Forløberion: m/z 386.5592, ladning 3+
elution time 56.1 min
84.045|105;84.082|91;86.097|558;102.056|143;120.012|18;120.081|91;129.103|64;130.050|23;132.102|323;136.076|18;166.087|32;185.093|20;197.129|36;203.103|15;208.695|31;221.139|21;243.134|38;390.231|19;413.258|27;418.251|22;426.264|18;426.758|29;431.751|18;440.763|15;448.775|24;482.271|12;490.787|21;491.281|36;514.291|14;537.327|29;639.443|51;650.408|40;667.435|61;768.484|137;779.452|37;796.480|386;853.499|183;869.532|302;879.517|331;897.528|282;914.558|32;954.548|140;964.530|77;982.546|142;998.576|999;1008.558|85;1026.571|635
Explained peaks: y_1 +L at 132.102; b_3++ +RQR at 221.139; b_5 +LI at 667.435; b_6 +E at 796.480; b_7 +T at 897.528; b_8 +E at 1026.571; y_2-H2O at 243.134; b_4-NH3 at 537.327; b_5-NH3 at 650.408; b_6-NH3 at 779.452; b_6-NH3++ at 390.231; b_7-H2O at 879.517; b_8-H2O at 1008.558; a_5 at 639.443; a_6 at 768.484; a_7 at 869.532; a_8 at 998.576; immonium E-H2O at 84.045; immonium L/I at 86.097; immonium E at 102.056
Sequence: RQRLIETEL (confidence 99%)
Modified residues: none; Formula: C49H88N16O16; Calculated monoisotopic mass: 1156.6564 Da; Error: -0.6 ppm; Share of listed intensity explained: 79%; Bond coverage: 5 of 8; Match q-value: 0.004; Organism: Homo sapiens

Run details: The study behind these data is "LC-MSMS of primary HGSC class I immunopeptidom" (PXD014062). Organism of origin: Homo sapiens. Sample details: material: ovarian tumor tissue; clinical group: high-grade serous ovarian carcinoma; extract: MHC class I immunoprecipitated peptides (W6/32). No protease was added before measurement. Acquisition was done on Q Exactive HF.